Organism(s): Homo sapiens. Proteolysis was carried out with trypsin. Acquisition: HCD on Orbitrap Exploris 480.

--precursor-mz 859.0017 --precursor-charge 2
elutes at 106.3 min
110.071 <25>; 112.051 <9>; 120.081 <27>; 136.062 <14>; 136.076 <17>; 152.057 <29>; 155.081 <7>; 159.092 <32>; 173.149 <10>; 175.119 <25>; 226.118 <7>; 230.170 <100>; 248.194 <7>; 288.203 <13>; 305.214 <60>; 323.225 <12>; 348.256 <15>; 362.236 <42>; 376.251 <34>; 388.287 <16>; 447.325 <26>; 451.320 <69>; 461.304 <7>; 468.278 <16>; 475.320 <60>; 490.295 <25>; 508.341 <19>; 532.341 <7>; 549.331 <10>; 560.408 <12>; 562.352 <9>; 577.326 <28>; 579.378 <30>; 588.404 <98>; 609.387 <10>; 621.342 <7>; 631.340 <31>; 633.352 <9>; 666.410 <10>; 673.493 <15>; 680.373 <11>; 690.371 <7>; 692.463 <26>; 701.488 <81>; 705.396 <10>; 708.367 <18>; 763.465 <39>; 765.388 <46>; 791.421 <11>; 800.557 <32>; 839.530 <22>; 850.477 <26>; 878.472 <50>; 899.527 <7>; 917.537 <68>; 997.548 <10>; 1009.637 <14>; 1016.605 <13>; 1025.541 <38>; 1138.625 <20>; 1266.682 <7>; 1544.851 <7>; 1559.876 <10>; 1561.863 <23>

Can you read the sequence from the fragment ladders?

With a charge of 2+, the precursor at m/z 859.0017 amounts to 1715.989 Da as a neutral molecule.

Reading the y ions from the C-terminus, with water plus a proton (19.018) as the start:
y1 451.320: +432.302 = K(+304.21)
y2 579.378: +128.058 = Q
y3 692.463: +113.085 = L/I
y4 839.530: +147.067 = F
y6 1009.637: +170.107 = perhaps A + V, or G + L/I (order unknown)
The last y ion falls 707.36 short of MH+, which corresponds to a gap, left open

b series, N-terminal end first, starting from the mass of a proton (1.007):
b1 376.251: +375.244 = A with the terminal +304.21
b2 490.295: +114.044 = N
b3 577.326: +87.031 = S
b4 708.367: +131.041 = M
b5 765.388: +57.021 = G
b6 878.472: +113.084 = L/I
b7 1025.541: +147.069 = F
b8 1138.625: +113.084 = L/I
b9 1266.682: +128.057 = Q
From the last b ion up to MH+ less water: 432.30 = K(+304.21)

Assigned peptide (tmtpro)-ANSMGLFLQK(tmtpro), theoretical mass 1715.989 Da. The ladders do not distinguish L from I.

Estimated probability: 99%
Ions assigned: {"451.320": "y1+", "579.378": "y2+", "692.463": "y3+", "839.530": "y4+", "1009.637": "y6+", "376.251": "b1+", "490.295": "b2+", "577.326": "b3+", "708.367": "b4+", "765.388": "b5+", "878.472": "b6+", "1025.541": "b7+", "1138.625": "b8+", "1266.682": "b9+", "562.352": "y2-NH3+", "348.256": "a1+", "549.331": "a3+", "680.373": "a4+", "850.477": "a6+", "997.548": "a7+", "120.081": "imm F", "305.214": "tag ion"}
Likely co-fragmented peptide: (tmtpro)-GILLVGPPGTGK(tmtpro), charge 2, m/z 859.05; its peaks: b2+ 475.320, y2+ 508.341, b3+ 588.404, y3+ 609.387, y4+ 666.410, b4+ 701.488, y5+ 763.465, b5+ 800.557, y7+ 917.537, y8+ 1016.605